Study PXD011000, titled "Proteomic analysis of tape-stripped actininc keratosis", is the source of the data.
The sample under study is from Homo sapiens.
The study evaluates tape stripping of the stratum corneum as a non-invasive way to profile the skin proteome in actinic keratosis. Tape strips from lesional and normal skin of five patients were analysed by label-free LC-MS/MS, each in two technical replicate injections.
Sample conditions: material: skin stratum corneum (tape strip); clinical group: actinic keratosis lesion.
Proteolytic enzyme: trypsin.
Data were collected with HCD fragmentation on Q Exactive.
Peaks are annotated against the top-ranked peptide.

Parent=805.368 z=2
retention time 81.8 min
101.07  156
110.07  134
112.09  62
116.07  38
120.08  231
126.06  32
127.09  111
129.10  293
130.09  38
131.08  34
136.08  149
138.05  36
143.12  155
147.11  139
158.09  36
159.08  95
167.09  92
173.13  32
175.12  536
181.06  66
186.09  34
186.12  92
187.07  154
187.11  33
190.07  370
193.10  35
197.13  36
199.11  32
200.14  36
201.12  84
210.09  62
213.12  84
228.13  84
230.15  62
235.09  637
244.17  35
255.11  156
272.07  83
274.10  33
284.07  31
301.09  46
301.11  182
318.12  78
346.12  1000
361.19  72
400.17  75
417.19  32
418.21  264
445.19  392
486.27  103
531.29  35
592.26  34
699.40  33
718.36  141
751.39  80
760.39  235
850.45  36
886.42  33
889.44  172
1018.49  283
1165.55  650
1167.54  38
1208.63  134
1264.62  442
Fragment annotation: 175.12 y1 | 361.19 y3 | 418.21 y4 | 531.29 y5 | 760.39 y7 | 889.44 y8 | 1018.49 y9 | 1165.55 y10 | 1264.62 y11 | 346.12 b2 | 445.19 b3 | 592.26 b4 | 158.09 y1-NH3 | 190.07 a1 | 318.12 a2 | 417.19 a3 | 159.08 internal-GE-CO | 187.07 internal-GE | 200.14 internal-QV-CO | 228.13 internal-QV | 101.07 imm(Q) | 112.09 imm(R-NH3) | 120.08 imm(F)
Top candidate: [Carbamidomethyl]-C[Carbamidomethyl]QVFEETQIGGER (0.75)